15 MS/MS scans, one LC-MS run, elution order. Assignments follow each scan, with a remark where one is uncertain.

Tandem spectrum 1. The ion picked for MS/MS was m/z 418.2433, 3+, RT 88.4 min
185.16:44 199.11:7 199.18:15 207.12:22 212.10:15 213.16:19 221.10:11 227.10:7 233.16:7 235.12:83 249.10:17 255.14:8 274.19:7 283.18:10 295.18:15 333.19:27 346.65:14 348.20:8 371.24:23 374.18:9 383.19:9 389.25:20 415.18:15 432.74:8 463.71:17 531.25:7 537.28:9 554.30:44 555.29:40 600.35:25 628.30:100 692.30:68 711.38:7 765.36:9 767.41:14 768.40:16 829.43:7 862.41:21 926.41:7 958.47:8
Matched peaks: 274.19 y2; 371.24 y3; 554.30 y5; 767.41 y8; 432.74 y9^2; 389.25 b3; 600.35 b6; 537.28 y5-17
Peptide call: KFIPGGVNS(-18.01)PVR (confidence 85%)
Calculated mass: 1251.7088 Da
Error: -0.6 ppm
Backbone bonds with an ion: 6 of 11
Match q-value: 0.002
Protein: Glutamate-1-semialdehyde 2,1-aminomutase (hemL, Q8KAQ7)
Precursor neutral mass: 1251.708 Da

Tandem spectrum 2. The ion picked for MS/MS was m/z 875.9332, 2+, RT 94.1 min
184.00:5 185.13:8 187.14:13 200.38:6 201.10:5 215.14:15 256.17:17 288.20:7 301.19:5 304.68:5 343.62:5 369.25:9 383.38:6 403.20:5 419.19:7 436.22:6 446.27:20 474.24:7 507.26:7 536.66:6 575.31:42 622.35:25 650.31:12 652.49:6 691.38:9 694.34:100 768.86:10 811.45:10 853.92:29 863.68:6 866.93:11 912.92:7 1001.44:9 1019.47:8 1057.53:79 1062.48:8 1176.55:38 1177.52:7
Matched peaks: 288.20 y2; 446.27 y4; 575.31 y5; 1057.53 y10; 768.86 y15^2; 215.14 b2; 694.34 b7; 1176.55 b12; 436.22 y8-18^2; 187.14 a2; 866.93 p-18^2
Peptide call: TLIGATDPAQADEGTIR plus a sodium ion in place of a proton (+21.982 Da), site not determined (confidence 40%)
Precursor neutral mass: 1749.852 Da

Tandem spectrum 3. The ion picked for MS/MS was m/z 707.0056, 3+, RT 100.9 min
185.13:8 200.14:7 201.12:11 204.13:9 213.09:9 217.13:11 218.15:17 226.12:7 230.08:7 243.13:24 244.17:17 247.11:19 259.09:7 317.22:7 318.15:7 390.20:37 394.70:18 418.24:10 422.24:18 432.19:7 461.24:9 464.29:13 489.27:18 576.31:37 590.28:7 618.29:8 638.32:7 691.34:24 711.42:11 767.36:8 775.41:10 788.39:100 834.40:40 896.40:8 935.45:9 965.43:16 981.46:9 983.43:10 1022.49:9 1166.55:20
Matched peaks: 418.24 y4; 489.27 y5; 576.31 y6; 691.34 y7; 788.39 y8; 394.70 y8^2; 935.45 y9; 1022.49 y10; 201.12 b2; 226.12 int PAG; 422.24 int PAGPV
Peptide call: TVPAGPVSEEESFPDSAVSGR as its M+1 isotope (confidence 90%)
Calculated mass: 2116.9913 Da
Backbone bonds with an ion: 8 of 20
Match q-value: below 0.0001
Protein: DUF1997 domain-containing protein (CT2051, Q8KAV0)
Precursor neutral mass: 2117.995 Da (M+1 peak)

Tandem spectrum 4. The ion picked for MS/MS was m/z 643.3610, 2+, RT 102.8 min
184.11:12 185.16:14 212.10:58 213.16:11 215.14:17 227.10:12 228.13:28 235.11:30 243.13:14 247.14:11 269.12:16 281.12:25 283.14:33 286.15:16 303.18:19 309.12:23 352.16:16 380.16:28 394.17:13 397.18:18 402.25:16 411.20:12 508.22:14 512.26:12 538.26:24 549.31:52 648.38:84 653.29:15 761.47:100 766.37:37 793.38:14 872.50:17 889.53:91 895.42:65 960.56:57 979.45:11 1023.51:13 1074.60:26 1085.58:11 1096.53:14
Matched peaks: 303.18 y2; 402.25 y3; 549.31 y4; 648.38 y5; 761.47 y6; 889.53 y7; 960.56 y8; 1074.60 y9; 212.10 b3; 397.18 b5; 286.15 y2-17; 872.50 y7-17; 309.12 b4-17; 380.16 b5-17; 508.22 b6-17; 184.11 a3; 185.16 int IV-28; 213.16 int IV; 228.13 int VQ; 247.14 int VF; 269.12 int GPN; 283.14 int PNA; 411.20 int PNAQ
Peptide call: GGPNAQIVFVQR (confidence 90%)
Calculated mass: 1284.6939 Da
Error: +10.6 ppm
Backbone bonds with an ion: 8 of 11
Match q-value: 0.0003
Protein: Phosphate-binding protein (CT0895, Q8KDZ9)
Precursor neutral mass: 1284.707 Da
Peptide ends: one end was not made by the enzyme

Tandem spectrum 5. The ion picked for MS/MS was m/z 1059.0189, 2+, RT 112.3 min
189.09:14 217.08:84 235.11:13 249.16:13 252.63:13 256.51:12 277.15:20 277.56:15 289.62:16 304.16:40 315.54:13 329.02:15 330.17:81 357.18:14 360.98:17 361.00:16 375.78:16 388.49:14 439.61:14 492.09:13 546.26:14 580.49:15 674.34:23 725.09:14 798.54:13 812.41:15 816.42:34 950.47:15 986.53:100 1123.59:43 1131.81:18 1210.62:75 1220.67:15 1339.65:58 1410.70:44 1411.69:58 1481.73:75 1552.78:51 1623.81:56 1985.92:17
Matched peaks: 304.16 y2; 674.34 y5; 816.42 y7; 986.53 y9; 1123.59 y10; 1210.62 y11; 1339.65 y12; 1410.70 y13; 1481.73 y14; 1552.78 y15; 1623.81 y16; 812.41 y16^2; 217.08 b2; 330.17 b3; 546.26 b5-18; 189.09 a2; 235.11 int YA; 249.16 int LY-28; 277.15 int LY; 1411.69 y13 13C
Peptide call: SELYAAAAESHGLAALQEER as its M+1 isotope (confidence 99%)
Calculated mass: 2115.0233 Da
Backbone bonds with an ion: 13 of 19
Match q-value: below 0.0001
Protein: NAD-dependent epimerase/dehydratase domain-containing protein (CT0189, Q8KFY1)
Precursor neutral mass: 2116.023 Da (M+1 peak)

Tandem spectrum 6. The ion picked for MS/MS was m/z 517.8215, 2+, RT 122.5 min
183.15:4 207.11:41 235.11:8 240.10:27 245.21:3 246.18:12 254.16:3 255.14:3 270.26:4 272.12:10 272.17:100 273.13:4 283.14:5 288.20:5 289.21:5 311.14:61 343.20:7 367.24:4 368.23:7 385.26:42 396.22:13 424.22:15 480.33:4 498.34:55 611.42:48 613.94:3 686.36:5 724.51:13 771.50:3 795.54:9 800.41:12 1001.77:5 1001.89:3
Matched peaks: 288.20 y2; 385.26 y3; 498.34 y4; 611.42 y5; 724.51 y6; 795.54 y7; 240.10 b2; 311.14 b3; 424.22 b4; 367.24 y3-18; 368.23 y3-17; 480.33 y4-18; 283.14 a3; 396.22 a4
Peptide call: (-18.01)-EQALIIPIR (confidence 75%)
Precursor neutral mass: 1033.628 Da

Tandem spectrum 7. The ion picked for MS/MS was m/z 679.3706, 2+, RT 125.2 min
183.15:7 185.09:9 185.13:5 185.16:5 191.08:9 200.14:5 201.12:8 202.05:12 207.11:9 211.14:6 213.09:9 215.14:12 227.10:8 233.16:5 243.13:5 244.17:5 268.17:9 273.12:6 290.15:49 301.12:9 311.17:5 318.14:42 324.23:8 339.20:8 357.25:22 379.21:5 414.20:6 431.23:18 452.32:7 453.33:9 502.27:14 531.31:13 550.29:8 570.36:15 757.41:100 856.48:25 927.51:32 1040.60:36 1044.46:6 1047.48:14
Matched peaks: 357.25 y3; 531.31 y5; 757.41 y7; 379.21 y7^2; 856.48 y8; 927.51 y9; 1040.60 y10; 318.14 b2; 431.23 b3; 502.27 b4; 191.08 a1; 290.15 a2; 183.15 int PI-28; 185.09 int SP; 185.13 int LA; 211.14 int PI; 227.10 int PE; 268.17 int AVP
Peptide call: W(+31.99)VLAVPESSPIK (confidence 90%)
Calculated mass: 1356.7289 Da
Error: -1.7 ppm
Backbone bonds with an ion: 6 of 11
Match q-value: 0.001
Protein: ATP phosphoribosyltransferase (hisG, Q8KB10)
Precursor neutral mass: 1356.727 Da

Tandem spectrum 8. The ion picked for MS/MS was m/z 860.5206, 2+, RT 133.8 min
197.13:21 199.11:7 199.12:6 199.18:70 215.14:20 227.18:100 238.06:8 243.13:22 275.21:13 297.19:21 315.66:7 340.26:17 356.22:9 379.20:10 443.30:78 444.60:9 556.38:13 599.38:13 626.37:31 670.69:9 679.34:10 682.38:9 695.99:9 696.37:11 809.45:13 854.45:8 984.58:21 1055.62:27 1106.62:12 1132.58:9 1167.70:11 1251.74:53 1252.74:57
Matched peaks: 275.21 y2; 443.30 y4; 556.38 y5; 984.58 y10; 1055.62 y11; 1251.74 y13; 626.37 y13^2; 227.18 b2; 340.26 b3; 682.38 y14-17^2; 199.18 a2; 197.13 int PV; 215.14 int IE-28; 243.13 int IE; 297.19 int PAK; 356.22 int IIE; 1252.74 y13 13C
Peptide call: IIIEPVAGNTGVIPAKK (confidence 99%)
Calculated mass: 1719.0295 Da
Error: -1.6 ppm
Backbone bonds with an ion: 8 of 16
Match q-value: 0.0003
Protein: Glutamate-1-semialdehyde 2,1-aminomutase (hemL, Q8KAQ7)
Precursor neutral mass: 1719.027 Da
Peptide ends: one end was not made by the enzyme

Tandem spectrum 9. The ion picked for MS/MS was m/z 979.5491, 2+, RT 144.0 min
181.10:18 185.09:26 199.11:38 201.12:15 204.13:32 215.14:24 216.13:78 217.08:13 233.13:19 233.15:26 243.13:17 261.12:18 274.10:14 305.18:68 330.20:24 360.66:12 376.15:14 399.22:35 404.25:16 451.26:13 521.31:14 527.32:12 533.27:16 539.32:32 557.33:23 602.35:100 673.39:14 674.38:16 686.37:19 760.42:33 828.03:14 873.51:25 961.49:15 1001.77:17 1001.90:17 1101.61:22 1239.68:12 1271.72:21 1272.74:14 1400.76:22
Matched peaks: 204.13 y2; 305.18 y3; 404.25 y4; 602.35 y6; 673.39 y7; 760.42 y8; 873.51 y9; 1101.61 y11; 1271.72 y13; 1400.76 y14; 243.13 b2; 557.33 b5; 686.37 b6; 539.32 b5-18; 215.14 a2; 181.10 int PT-18; 199.11 int PT; 201.12 int LS; 216.13 int SK; 399.22 int VEGL
Peptide call: ELSKVEGLLDLSAPTVTGK as its M+1 isotope (confidence 99%)
Calculated mass: 1956.0779 Da
Backbone bonds with an ion: 11 of 18
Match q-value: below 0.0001
Protein: Dihydroxy-acid dehydratase (ilvD, Q8KER4)
Precursor neutral mass: 1957.084 Da (M+1 peak)

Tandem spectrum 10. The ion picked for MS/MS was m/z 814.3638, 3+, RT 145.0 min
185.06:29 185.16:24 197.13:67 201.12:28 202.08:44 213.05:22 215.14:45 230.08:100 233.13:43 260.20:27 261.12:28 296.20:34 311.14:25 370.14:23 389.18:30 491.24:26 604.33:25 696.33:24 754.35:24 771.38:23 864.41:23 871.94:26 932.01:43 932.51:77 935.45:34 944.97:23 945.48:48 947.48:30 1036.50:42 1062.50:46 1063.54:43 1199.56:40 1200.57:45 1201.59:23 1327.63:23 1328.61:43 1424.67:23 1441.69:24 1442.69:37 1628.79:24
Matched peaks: 491.24 y4; 604.33 y5; 864.41 y7; 935.45 y8; 1036.50 y9; 1327.63 y11; 1424.67 y12
Peptide call: M(+15.99)DSEYFNIPYQTAMEINETK as its M+1 isotope (confidence 90%)
Calculated mass: 2439.0610 Da
Backbone bonds with an ion: 7 of 19
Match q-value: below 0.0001
Protein: S-adenosylmethionine:tRNA ribosyltransferase-isomerase (queA-2, Q8KCU4)
Precursor neutral mass: 2440.070 Da (M+1 peak)

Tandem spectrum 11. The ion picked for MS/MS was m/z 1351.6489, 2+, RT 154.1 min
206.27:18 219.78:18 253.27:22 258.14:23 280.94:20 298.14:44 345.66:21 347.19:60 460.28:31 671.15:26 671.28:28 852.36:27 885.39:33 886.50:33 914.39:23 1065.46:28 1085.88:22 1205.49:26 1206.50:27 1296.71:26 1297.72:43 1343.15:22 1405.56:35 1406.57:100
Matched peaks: 347.19 y3; 460.28 y4; 886.50 y8; 1296.71 y12; 1205.49 b9; 1405.56 b11; 258.14 y2-18; 671.28 b5-18; 298.14 int EAP; 1206.50 b9 13C; 1297.72 y12 13C; 1406.57 b11 13C
Peptide call: YNYTFSHYEEAPAEIANQLIAEK as its M+1 isotope (confidence 60%)
Precursor neutral mass: 2701.283 Da (M+1 peak)

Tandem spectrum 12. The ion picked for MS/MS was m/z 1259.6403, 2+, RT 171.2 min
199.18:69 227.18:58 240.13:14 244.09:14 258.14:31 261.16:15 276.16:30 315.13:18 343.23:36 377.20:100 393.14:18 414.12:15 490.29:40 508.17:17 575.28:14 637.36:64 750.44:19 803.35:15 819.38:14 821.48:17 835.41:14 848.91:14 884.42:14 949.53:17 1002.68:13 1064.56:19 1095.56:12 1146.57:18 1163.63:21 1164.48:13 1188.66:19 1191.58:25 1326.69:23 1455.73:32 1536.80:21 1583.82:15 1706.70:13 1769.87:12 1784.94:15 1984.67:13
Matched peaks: 276.16 y2; 377.20 y3; 490.29 y4; 637.36 y5; 750.44 y6; 821.48 y7; 949.53 y8; 1064.56 y9; 1163.63 y10; 1326.69 y11; 1455.73 y12; 1583.82 y13; 227.18 b2; 1191.58 b10; 848.91 b14^2; 884.42 b15^2; 258.14 y2-18; 803.35 b7-18; 199.18 a2; 244.09 int DQ; 261.16 int LF; 315.13 int DQA; 393.14 int YND; 508.17 int YNDD
Peptide call: IIYNDDSLKEYVDQALFITEK as its M+1 isotope (confidence 99%)
Calculated mass: 2516.2686 Da
Backbone bonds with an ion: 13 of 20
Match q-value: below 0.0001
Protein: Carbamoyl-phosphate synthase, large subunit (carB2, Q8KC34)
Precursor neutral mass: 2517.266 Da (M+1 peak)

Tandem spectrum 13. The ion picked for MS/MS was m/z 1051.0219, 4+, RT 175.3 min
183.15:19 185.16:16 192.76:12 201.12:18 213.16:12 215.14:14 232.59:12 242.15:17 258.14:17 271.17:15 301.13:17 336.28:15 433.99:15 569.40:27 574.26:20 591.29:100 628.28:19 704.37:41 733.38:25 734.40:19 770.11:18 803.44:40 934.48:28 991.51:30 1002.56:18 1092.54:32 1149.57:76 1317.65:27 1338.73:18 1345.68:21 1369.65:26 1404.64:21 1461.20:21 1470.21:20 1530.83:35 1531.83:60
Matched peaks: 591.29 y5; 704.37 y6; 803.44 y7; 934.48 y8; 991.51 y9; 213.16 b2; 1369.65 b25^2; 574.26 y5-17; 1345.68 y13-18; 1404.64 b13-18; 1461.20 b27-17^2; 185.16 a2; 201.12 int TV; 215.14 int TI; 258.14 int GTV; 301.13 int HY
Peptide call: VLVHYTGTYDDGTVFDSSVERGPLEVTIGTGMVIPGFDR as its M+1 isotope (confidence 60%)
Precursor neutral mass: 4200.058 Da (M+1 peak)

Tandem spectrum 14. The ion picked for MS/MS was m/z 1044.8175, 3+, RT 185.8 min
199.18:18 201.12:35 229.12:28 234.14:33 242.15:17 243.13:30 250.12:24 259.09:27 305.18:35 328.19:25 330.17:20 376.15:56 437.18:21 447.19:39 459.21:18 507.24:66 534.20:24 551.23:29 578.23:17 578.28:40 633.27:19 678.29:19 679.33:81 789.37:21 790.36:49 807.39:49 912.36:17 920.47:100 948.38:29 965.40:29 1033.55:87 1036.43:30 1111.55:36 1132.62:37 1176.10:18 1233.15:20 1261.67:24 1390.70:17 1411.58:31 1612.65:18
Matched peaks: 234.14 y2; 305.18 y3; 507.24 y5; 578.28 y6; 679.33 y7; 807.39 y8; 920.47 y9; 1033.55 y10; 1132.62 y11; 1261.67 y12; 1390.70 y13; 678.29 b6; 965.40 b9; 1411.58 b13; 789.37 y8-18; 790.36 y8-17; 948.38 b9-17; 201.12 int SL; 229.12 int VE; 242.15 int IQ; 243.13 int LE; 259.09 int EE; 330.17 int SLE; 376.15 int PYD; 447.19 int PYDA; 459.21 int SLEE; 578.23 int PYDAM
Peptide call: N(-17.03)YNGFVEGTPYDAMSLEEVIIQTASDASK (confidence 35%) or NYN(-17.03)GFVEGTPYDAMSLEEVIIQTASDASK (confidence 35%)
Precursor neutral mass: 3131.431 Da

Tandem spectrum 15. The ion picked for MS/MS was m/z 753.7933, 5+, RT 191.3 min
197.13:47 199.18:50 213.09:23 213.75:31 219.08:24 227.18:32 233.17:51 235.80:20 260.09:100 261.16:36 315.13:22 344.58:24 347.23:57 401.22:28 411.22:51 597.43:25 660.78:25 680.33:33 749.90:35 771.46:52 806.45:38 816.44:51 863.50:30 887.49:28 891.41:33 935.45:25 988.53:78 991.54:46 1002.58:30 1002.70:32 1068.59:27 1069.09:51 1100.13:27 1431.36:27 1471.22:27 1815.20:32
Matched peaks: 347.23 y3; 771.46 y7; 749.90 y13^2; 806.45 y14^2; 260.09 b3; 891.41 b8; 680.33 b18^3; 411.22 int PVVD
Peptide call: SGDMLLHHPYDSFKPVVDLIWQAARDPDVLSIK as its M+2 isotope (confidence 60%)
Precursor neutral mass: 3763.930 Da (M+2 peak)

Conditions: Species sampled: Chlorobaculum tepidum TLS. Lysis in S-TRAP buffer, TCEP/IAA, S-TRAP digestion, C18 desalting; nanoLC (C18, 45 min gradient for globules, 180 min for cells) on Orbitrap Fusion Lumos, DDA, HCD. Conditions of this sample: material: whole cell lysate; time: 20 hours post incubation. Protease: trypsin. The fragmentation method was HCD.